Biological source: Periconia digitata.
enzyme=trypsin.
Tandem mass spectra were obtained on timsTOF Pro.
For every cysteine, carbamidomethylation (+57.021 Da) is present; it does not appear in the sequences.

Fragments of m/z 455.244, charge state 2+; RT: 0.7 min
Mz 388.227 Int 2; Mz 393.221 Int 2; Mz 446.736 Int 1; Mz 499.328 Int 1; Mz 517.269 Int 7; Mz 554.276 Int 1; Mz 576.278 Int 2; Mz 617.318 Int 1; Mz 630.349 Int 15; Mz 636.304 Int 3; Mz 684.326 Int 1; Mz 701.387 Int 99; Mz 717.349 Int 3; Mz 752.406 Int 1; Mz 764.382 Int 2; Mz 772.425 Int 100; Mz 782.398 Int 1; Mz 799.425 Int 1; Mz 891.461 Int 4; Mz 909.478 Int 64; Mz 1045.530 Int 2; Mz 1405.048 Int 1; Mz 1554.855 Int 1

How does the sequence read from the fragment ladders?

From precursor m/z 455.244 and charge 2+, the neutral mass comes to 908.473 Da.

The y series goes from the C-terminus, and its starting value is water plus a proton (19.018):
y ion 388.227: +369.209 = a gap, not read here
y ion 517.269: +129.042 = E
y ion 630.349: +113.080 = L/I
y ion 701.387: +71.038 = A
y ion 772.425: +71.038 = A
The whole peptide (MH+) lies 137.06 above the last y ion, matching H

Beginning at a proton (1.007), read the b ions from the N-terminus:
b ion 393.221: +392.214 = a gap, not read here
b ion 636.304: +243.083 = possibly D + Q, or E + N, or G + W (order not shown)
The gap from the last b ion to the whole peptide (MH+, less water) is 255.17, which corresponds to possibly R + V (order not shown)

b 636.304 plus y 388.227 differs from the neutral mass plus two protons by 114.04 = N

That gives HAALEN{255.17}; these steps do not settle the rest. Any L could be I.

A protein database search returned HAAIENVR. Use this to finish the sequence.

255.17 Da is VR, whose residues add up to 255.170.
Total: 908.483 Da calculated, 908.473 Da from the precursor.

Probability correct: 99%
Peak annotations:
388.23 → y3 +NVR
517.27 → y4 +E
630.35 → y5 +I
701.39 → y6 +A
772.43 → y7 +A
393.22 → b4
636.30 → b6 +EN
446.74 → precursor-NH3 2+
909.48 → precursor